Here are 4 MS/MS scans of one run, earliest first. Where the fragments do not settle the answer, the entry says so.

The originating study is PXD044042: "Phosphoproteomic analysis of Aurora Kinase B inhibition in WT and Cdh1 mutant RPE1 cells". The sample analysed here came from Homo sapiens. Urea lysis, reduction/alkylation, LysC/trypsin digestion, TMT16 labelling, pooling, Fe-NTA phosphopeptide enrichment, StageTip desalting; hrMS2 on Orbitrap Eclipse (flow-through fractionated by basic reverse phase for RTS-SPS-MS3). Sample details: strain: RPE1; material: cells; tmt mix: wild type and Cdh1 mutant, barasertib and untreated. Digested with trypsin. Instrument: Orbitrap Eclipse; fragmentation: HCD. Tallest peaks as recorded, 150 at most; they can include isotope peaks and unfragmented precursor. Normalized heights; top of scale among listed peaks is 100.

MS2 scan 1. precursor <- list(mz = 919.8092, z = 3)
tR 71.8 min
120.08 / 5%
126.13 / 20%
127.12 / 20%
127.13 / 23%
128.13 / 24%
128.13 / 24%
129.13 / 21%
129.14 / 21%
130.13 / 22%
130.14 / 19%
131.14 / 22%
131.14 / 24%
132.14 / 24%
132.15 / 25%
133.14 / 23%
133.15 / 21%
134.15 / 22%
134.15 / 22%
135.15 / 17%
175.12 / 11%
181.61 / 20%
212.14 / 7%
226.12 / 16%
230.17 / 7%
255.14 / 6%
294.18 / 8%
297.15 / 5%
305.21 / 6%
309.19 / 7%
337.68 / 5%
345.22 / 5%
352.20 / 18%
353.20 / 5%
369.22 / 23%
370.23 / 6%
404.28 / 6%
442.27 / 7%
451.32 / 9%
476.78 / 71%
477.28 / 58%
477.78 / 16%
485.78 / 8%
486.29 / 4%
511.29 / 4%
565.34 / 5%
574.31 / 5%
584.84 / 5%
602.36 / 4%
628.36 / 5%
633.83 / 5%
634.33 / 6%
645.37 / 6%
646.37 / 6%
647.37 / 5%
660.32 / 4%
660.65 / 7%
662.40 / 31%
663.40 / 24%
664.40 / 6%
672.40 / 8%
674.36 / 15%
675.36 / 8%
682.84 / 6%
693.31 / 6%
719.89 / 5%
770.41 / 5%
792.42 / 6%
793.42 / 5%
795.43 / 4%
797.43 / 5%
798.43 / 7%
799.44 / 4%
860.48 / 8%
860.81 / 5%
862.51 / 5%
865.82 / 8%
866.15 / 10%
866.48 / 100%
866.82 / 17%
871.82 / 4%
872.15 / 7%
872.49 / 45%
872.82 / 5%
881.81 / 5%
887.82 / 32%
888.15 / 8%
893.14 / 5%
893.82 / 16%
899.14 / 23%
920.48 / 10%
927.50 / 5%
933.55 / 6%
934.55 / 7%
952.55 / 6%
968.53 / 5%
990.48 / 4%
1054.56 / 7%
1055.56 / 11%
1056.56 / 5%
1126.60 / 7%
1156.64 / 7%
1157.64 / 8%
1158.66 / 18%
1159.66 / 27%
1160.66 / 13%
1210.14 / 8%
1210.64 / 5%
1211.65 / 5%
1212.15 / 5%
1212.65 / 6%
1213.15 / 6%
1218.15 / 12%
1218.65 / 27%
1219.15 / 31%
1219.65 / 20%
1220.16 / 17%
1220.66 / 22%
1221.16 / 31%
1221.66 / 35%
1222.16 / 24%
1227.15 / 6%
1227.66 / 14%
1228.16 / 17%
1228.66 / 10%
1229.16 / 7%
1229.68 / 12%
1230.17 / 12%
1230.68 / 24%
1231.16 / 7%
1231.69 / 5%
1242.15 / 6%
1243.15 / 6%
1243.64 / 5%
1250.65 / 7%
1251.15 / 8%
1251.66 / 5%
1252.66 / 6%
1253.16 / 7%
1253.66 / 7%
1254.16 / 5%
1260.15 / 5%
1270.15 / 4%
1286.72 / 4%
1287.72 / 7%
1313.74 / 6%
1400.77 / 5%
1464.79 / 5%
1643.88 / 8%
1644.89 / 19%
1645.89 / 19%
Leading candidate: (tmtpro)-VERPPS(ph)PFSM(ox)APQASLPPVPPR
Reliability: 95%
Elemental formula: C115[13C]7H195N30[15N]2O36PS
Source protein: E3 ubiquitin-protein ligase CBL (CBL, P22681)
Location: 478-499
Order not fixed by the main ion series: E2-R3, S6-A11, P12-Q13, S15-L16, P18-V19
Marked peaks: 175.12 -> y1, 369.22 -> y3, 565.34 -> y5, 662.40 -> y6, 862.51 -> y8, 933.55 -> y9, 1158.66 -> y11, 404.28 -> b1, 345.22 -> b3^2, 442.27 -> b5^2, 255.14 -> y2-17, 352.20 -> y3-17, 645.37 -> y6-17, 1643.88 -> y16-64, 672.40 -> b3-17, 952.55 -> b6-98, 476.78 -> b6-98^2, 294.18 -> internal PPV, 297.15 -> internal APQ, 120.08 -> immonium F, 305.21 -> intact tag, 126.13 -> reporter, 127.12 -> reporter, 127.13 -> reporter, 128.13 -> reporter, 128.13 -> reporter, 129.13 -> reporter, 129.14 -> reporter, 130.13 -> reporter, 130.14 -> reporter, 131.14 -> reporter, 131.14 -> reporter, 132.14 -> reporter, 132.15 -> reporter, 133.14 -> reporter, 133.15 -> reporter, 134.15 -> reporter, 134.15 -> reporter, 135.15 -> reporter, 353.20 -> y3-17 isotope, 370.23 -> y3 isotope, 477.28 -> b6-98^2 isotope, 477.78 -> b6-98^2 2nd isotope, 663.40 -> y6 isotope, 664.40 -> y6 2nd isotope

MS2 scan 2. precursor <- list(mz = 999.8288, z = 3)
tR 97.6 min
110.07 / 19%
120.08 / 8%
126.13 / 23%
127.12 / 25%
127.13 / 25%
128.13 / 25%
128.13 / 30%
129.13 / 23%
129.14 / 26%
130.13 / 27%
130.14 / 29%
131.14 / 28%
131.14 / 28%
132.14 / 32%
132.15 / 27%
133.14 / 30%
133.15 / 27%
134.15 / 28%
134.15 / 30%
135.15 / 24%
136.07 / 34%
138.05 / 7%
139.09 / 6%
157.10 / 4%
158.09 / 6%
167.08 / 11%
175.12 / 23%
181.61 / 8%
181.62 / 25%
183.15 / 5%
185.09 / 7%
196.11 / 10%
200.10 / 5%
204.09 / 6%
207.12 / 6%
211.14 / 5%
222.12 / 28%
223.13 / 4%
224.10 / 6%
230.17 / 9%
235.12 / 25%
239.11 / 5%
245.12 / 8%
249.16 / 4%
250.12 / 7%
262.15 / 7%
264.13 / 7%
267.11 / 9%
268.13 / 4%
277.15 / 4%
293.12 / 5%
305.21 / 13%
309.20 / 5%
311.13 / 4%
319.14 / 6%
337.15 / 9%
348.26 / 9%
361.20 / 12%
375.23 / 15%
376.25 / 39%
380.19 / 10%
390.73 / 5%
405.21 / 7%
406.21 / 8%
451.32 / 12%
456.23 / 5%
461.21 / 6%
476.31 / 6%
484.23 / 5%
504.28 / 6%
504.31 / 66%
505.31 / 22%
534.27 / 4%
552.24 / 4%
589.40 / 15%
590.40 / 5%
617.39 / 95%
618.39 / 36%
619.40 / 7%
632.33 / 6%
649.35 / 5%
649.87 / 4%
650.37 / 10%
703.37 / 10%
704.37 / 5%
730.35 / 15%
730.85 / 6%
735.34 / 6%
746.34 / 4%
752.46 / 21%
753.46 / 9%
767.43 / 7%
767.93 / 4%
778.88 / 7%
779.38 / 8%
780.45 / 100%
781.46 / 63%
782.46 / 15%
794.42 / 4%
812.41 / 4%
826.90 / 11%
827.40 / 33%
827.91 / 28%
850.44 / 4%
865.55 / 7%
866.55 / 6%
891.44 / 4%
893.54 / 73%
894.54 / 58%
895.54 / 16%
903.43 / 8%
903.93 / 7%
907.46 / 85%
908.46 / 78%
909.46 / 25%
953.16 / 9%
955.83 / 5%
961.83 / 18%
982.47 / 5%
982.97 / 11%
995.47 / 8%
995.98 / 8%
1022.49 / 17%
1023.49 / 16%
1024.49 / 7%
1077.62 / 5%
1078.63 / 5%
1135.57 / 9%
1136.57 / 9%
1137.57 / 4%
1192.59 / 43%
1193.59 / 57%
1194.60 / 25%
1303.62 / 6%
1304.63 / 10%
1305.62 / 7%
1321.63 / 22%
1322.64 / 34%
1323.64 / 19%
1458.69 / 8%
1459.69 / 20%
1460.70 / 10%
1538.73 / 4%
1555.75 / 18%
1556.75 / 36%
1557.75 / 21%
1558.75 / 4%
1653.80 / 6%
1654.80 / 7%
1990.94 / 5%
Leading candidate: (tmtpro)-AQLYLPSTS(ph)PPHEGLDGFAQELSR
Reliability: 85%
Runners-up: (tmtpro)-AQLYLPST(ph)SPPHEGLDGFAQELSR (prob. 15%)
Elemental formula: C124[13C]7H203N32[15N]2O44P
Source protein: Centrobin (CNTROB, Q8N137)
Location: 54-77
Order not fixed by the main ion series: P6-S7, T8-S9
Marked peaks (first sequence): 175.12 -> y1, 262.15 -> y2, 375.23 -> y3, 504.28 -> y4, 632.33 -> y5, 703.37 -> y6, 850.44 -> y7, 907.46 -> y8, 1022.49 -> y9, 1135.57 -> y10, 1192.59 -> y11, 1321.63 -> y12, 1458.69 -> y13, 1555.75 -> y14, 826.90 -> y15^2, 376.25 -> b1, 504.31 -> b2, 617.39 -> b3, 780.45 -> b4, 893.54 -> b5, 1077.62 -> b7, 903.43 -> b13^2, 158.09 -> y1-17, 245.12 -> y2-17, 1303.62 -> y12-18, 1538.73 -> y14-17, 348.26 -> a1, 476.31 -> a2, 589.40 -> a3, 752.46 -> a4, 865.55 -> a5, 157.10 -> internal PS-28, 167.08 -> internal PS-18, 183.15 -> internal LP-28, 185.09 -> internal PS, 200.10 -> internal AQ, 207.12 -> internal PH-28, 211.14 -> internal LP, 235.12 -> internal PH, 239.11 -> internal HE-28, 249.16 -> internal LY-28, 267.11 -> internal HE, 277.15 -> internal LY, 405.21 -> internal QLY, 461.21 -> internal PPHE, 534.27 -> internal PHEGL, 110.07 -> immonium H, 120.08 -> immonium F, 136.07 -> immonium Y, 305.21 -> intact tag, 126.13 -> reporter, 127.12 -> reporter, 127.13 -> reporter, 128.13 -> reporter, 128.13 -> reporter, 129.13 -> reporter, 129.14 -> reporter, 130.13 -> reporter, 130.14 -> reporter, 131.14 -> reporter, 131.14 -> reporter, 132.14 -> reporter, 132.15 -> reporter, 133.14 -> reporter, 133.15 -> reporter, 134.15 -> reporter, 134.15 -> reporter, 135.15 -> reporter, 505.31 -> b2 isotope, 590.40 -> a3 isotope, 618.39 -> b3 isotope, 619.40 -> b3 2nd isotope, 704.37 -> y6 isotope, 753.46 -> a4 isotope, 781.46 -> b4 isotope, 782.46 -> b4 2nd isotope, 866.55 -> a5 isotope, 894.54 -> b5 isotope, 895.54 -> b5 2nd isotope, 903.93 -> b13^2 isotope, 908.46 -> y8 isotope, 909.46 -> y8 2nd isotope, 1023.49 -> y9 isotope, 1024.49 -> y9 2nd isotope, 1078.63 -> b7 isotope, 1136.57 -> y10 isotope, 1137.57 -> y10 2nd isotope, 1193.59 -> y11 isotope, 1194.60 -> y11 2nd isotope, 1322.64 -> y12 isotope, 1323.64 -> y12 2nd isotope

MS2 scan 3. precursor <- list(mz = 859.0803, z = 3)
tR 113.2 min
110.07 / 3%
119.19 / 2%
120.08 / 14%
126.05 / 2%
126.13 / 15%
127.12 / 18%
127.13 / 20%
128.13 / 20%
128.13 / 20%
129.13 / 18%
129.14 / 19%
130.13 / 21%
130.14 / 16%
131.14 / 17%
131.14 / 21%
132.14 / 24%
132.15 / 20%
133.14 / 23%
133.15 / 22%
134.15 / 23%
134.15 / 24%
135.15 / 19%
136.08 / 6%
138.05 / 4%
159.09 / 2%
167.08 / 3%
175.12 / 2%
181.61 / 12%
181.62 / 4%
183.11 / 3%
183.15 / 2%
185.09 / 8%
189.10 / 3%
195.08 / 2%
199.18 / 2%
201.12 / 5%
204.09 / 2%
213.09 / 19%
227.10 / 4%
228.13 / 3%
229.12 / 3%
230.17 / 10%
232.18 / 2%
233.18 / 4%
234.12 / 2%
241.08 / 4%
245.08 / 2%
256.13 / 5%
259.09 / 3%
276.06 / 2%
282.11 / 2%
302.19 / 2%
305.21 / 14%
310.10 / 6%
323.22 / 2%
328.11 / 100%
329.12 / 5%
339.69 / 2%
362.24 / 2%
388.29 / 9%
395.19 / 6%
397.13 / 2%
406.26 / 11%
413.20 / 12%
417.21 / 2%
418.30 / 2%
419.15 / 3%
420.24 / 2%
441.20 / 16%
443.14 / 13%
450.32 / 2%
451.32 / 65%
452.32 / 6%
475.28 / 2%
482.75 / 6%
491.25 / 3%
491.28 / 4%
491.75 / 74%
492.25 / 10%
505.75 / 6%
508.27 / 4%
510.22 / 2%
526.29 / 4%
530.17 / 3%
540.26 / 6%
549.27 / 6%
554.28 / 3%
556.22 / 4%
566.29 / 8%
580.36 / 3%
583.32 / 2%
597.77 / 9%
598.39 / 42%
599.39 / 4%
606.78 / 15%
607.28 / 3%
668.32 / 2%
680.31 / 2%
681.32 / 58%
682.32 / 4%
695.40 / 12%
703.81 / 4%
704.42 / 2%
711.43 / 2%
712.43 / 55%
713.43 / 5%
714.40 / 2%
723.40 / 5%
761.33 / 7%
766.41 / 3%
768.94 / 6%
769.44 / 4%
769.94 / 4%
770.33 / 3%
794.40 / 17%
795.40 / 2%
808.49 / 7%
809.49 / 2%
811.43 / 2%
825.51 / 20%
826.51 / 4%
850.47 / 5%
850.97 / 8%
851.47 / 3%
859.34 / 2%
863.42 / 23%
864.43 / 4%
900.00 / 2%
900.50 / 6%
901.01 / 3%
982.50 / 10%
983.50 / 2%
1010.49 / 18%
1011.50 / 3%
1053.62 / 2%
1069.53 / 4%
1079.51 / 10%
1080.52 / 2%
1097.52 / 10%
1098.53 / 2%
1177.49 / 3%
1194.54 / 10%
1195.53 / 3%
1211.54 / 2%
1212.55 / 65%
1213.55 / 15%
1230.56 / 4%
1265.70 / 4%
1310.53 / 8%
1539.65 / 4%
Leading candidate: (tmtpro)-TC(cam)DIS(ph)FSDPDDLLNFK(tmtpro)
Reliability: 99%
Elemental formula: C98[13C]14H174N21[15N]4O39PS
Source protein: NEDD8-conjugating enzyme Ubc12 (UBE2M, P61081)
Location: 46-61
Order not fixed by the main ion series: S5-D8, P9-D10, D11-L12
Marked peaks: 451.32 -> y1, 598.39 -> y2, 712.43 -> y3, 825.51 -> y4, 1053.62 -> y6, 1265.70 -> y8, 406.26 -> b1, 566.29 -> b2, 681.32 -> b3, 794.40 -> b4, 1310.53 -> b8, 695.40 -> y3-17, 808.49 -> y4-17, 863.42 -> b5-98, 1010.49 -> b6-98, 1097.52 -> b7-98, 1177.49 -> b7-18, 1212.55 -> b8-98, 1539.65 -> b11-98, 766.41 -> a4, 185.09 -> internal DP-28, 201.12 -> internal DI-28, 213.09 -> internal DP, 228.13 -> internal LN, 229.12 -> internal DI, 276.06 -> internal C(cam)D, 328.11 -> internal DPD, 441.20 -> internal PDDL, 443.14 -> internal DPDD, 554.28 -> internal PDDLL, 668.32 -> internal PDDLLN, 120.08 -> immonium F, 305.21 -> intact tag, 126.13 -> reporter, 127.12 -> reporter, 127.13 -> reporter, 128.13 -> reporter, 128.13 -> reporter, 129.13 -> reporter, 129.14 -> reporter, 130.13 -> reporter, 130.14 -> reporter, 131.14 -> reporter, 131.14 -> reporter, 132.14 -> reporter, 132.15 -> reporter, 133.14 -> reporter, 133.15 -> reporter, 134.15 -> reporter, 134.15 -> reporter, 135.15 -> reporter, 329.12 -> internal DPD isotope, 452.32 -> y1 isotope, 599.39 -> y2 isotope, 682.32 -> b3 isotope, 713.43 -> y3 isotope, 795.40 -> b4 isotope, 809.49 -> y4-17 isotope, 826.51 -> y4 isotope, 864.43 -> b5-98 isotope, 1011.50 -> b6-98 isotope, 1098.53 -> b7-98 isotope, 1213.55 -> b8-98 isotope

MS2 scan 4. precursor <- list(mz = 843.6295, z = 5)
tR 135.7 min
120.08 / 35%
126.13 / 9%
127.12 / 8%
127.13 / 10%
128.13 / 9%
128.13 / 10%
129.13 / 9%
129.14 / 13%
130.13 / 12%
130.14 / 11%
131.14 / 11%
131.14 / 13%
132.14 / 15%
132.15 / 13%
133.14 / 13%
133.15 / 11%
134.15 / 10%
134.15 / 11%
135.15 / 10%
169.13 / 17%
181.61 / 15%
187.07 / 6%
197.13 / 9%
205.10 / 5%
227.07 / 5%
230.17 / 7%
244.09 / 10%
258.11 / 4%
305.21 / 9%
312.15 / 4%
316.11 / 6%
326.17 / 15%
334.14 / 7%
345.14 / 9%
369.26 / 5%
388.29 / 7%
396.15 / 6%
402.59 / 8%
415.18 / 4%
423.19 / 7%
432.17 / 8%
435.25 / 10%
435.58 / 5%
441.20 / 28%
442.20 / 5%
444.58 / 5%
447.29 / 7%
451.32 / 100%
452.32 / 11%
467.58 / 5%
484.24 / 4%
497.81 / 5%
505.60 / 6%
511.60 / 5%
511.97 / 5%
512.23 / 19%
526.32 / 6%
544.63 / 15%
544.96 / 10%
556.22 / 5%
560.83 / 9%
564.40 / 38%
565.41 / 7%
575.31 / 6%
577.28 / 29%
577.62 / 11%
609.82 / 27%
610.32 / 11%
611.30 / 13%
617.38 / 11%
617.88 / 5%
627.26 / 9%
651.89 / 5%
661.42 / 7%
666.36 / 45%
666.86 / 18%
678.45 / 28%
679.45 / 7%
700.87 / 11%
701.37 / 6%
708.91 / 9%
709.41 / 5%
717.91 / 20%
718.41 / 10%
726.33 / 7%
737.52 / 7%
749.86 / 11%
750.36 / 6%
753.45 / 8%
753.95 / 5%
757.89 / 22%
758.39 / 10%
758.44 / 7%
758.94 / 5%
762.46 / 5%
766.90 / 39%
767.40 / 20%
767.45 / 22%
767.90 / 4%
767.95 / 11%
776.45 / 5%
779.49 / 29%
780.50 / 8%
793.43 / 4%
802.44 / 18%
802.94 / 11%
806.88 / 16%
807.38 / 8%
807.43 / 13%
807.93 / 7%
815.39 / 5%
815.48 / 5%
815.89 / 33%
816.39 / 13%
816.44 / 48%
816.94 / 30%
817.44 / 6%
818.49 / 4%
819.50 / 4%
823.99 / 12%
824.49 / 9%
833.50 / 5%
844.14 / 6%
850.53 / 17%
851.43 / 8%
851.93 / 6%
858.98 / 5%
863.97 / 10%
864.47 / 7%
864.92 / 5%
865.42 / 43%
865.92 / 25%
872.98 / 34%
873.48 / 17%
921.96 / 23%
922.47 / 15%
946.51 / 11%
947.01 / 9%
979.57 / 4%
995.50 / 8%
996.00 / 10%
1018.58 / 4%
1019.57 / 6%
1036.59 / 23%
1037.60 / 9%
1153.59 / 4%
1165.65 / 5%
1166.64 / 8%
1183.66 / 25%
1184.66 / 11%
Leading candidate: (tmtpro)-K(tmtpro)SS(ph)TGS(ph)ISNVLFSTQDPVEDAVFGEATNLK(tmtpro)
Reliability: 55%
Runners-up: (tmtpro)-K(tmtpro)S(ph)STGS(ph)ISNVLFSTQDPVEDAVFGEATNLK(tmtpro) (prob. 40%)
Source protein: DENN domain-containing protein 4C (DENND4C, Q5VZ89)
Location: 998-1027
Marked peaks (first sequence): 451.32 -> y1, 564.40 -> y2, 678.45 -> y3, 779.49 -> y4, 850.53 -> y5, 979.57 -> y6, 1036.59 -> y7, 1183.66 -> y8, 737.52 -> b1, 369.26 -> b1^2, 575.31 -> b5^2, 815.89 -> b9^2, 865.42 -> b10^2, 921.96 -> b11^2, 995.50 -> b12^2, 661.42 -> y3-17, 762.46 -> y4-17, 833.50 -> y5-17, 1018.58 -> y7-18, 1019.57 -> y7-17, 1165.65 -> y8-18, 1166.64 -> y8-17, 447.29 -> b3-98^2, 497.81 -> b4-98^2, 526.32 -> b5-98^2, 609.82 -> b6-98^2, 666.36 -> b7-98^2, 749.86 -> b8-18^2, 766.90 -> b9-98^2, 806.88 -> b9-18^2, 816.44 -> b10-98^2, 872.98 -> b11-98^2, 946.51 -> b12-98^2, 169.13 -> internal PV-28, 187.07 -> internal DA, 197.13 -> internal PV, 205.10 -> internal FG, 244.09 -> internal QD, 258.11 -> internal GEA, 312.15 -> internal DPV, 316.11 -> internal EDA, 326.17 -> internal PVE, 334.14 -> internal FGE, 345.14 -> internal TQD, 415.18 -> internal VEDA, 432.17 -> internal STQD, 441.20 -> internal DPVE, 512.23 -> internal PVEDA, 611.30 -> internal PVEDAV, 120.08 -> immonium F, 305.21 -> intact tag, 126.13 -> reporter, 127.12 -> reporter, 127.13 -> reporter, 128.13 -> reporter, 128.13 -> reporter, 129.13 -> reporter, 129.14 -> reporter, 130.13 -> reporter, 130.14 -> reporter, 131.14 -> reporter, 131.14 -> reporter, 132.14 -> reporter, 132.15 -> reporter, 133.14 -> reporter, 133.15 -> reporter, 134.15 -> reporter, 134.15 -> reporter, 135.15 -> reporter, 442.20 -> internal DPVE isotope, 452.32 -> y1 isotope, 565.41 -> y2 isotope, 610.32 -> b6-98^2 isotope, 666.86 -> b7-98^2 isotope, 679.45 -> y3 isotope, 750.36 -> b8-18^2 isotope, 767.40 -> b9-98^2 isotope, 767.90 -> b9-98^2 2nd isotope, 780.50 -> y4 isotope, 807.38 -> b9-18^2 isotope, 816.39 -> b9^2 isotope, 816.94 -> b10-98^2 isotope, 817.44 -> b10-98^2 2nd isotope, 865.92 -> b10^2 isotope, 873.48 -> b11-98^2 isotope, 922.47 -> b11^2 isotope, 947.01 -> b12-98^2 isotope, 996.00 -> b12^2 isotope, 1037.60 -> y7 isotope, 1184.66 -> y8 isotope